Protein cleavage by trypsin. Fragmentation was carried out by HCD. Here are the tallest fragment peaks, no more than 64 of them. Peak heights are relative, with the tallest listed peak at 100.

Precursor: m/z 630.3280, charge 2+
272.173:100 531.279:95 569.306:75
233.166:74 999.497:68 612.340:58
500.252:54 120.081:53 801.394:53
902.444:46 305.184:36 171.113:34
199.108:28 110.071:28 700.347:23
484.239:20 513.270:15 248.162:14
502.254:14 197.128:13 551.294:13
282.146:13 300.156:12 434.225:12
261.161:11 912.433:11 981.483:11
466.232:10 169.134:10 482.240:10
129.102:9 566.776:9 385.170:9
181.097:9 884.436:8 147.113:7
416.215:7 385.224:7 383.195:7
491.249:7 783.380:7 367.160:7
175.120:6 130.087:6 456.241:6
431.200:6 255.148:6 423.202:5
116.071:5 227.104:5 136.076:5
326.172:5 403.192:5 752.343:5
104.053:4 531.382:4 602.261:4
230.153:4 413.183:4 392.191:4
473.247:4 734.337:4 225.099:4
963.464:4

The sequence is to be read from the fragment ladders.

Precursor at m/z 630.3280 and 2+, hence neutral mass 1258.641 Da.

Here is the y series, read from the C-terminus and starting from water plus a proton (19.018):
y1 147.113: +128.095 = K
y2 248.162: +101.049 = T
y3 385.224: +137.062 = H
y5 569.306: +184.082 = perhaps P + S (order unknown)
y6 700.347: +131.041 = M
y7 801.394: +101.047 = T
y8 902.444: +101.050 = T
y9 999.497: +97.053 = P
From the last y ion up to MH+: 260.15 = perhaps F + L/I (order unknown)

The steps fix <260.15>PTTM<184.082>HTK, where a mass stands for residues that they leave open.

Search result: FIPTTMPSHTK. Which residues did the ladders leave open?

- FI: calculated 260.152, observed 260.15
- PS: calculated 184.085, observed 184.082
The whole peptide comes to 1258.638 Da, against 1258.641 measured.

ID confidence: 99%
Peak assignments: 104.053 imm M, 110.071 imm H, 120.081 imm F, 129.102 y1-H2O, 130.087 y1-NH3, 147.113 y1, 171.113 int(PT-CO), 181.097 int(PT-H2O), 199.108 int(PT), 225.099 int(SH), 230.153 y2-H2O, 233.166 a2, 248.162 y2, 261.161 b2, 282.146 int(PTT-H2O), 300.156 int(PTT), 385.224 y3, 423.202 int(PSHT), 431.200 int(PTTM), 491.249 y9-H2O++, 500.252 y9++, 551.294 y5-H2O, 569.306 y5, 700.347 y6, 783.380 y7-H2O, 801.394 y7, 884.436 y8-H2O, 902.444 y8, 981.483 y9-H2O, 999.497 y9